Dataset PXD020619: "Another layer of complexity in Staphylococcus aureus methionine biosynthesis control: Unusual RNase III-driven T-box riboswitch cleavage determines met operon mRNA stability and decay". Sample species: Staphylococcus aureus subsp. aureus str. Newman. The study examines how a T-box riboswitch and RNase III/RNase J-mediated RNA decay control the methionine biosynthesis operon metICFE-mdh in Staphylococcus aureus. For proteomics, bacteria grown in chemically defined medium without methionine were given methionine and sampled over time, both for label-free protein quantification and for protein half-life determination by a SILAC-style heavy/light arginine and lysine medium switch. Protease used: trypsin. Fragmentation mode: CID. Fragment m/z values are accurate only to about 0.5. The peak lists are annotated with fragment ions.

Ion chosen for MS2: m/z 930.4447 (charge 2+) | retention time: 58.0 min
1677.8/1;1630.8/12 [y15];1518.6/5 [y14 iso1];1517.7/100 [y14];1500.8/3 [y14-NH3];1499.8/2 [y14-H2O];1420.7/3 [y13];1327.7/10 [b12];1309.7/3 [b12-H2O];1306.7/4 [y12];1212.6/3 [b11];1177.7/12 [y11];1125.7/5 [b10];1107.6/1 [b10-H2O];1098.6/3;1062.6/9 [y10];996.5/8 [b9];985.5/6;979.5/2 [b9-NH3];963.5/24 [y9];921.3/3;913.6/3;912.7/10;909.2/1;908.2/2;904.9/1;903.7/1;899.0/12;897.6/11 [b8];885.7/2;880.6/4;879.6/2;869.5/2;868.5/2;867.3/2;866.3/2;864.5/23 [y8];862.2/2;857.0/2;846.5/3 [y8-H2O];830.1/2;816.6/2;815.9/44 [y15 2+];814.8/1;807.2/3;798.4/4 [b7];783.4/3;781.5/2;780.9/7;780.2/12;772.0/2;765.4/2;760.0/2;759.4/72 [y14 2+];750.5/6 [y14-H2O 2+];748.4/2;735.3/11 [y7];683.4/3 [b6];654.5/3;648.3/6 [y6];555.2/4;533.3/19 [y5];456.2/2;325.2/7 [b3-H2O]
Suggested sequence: [Carbamidomethyl]-ATLPNEDVVESDPSTTK [60%]; alternatively another sequence or form [40%]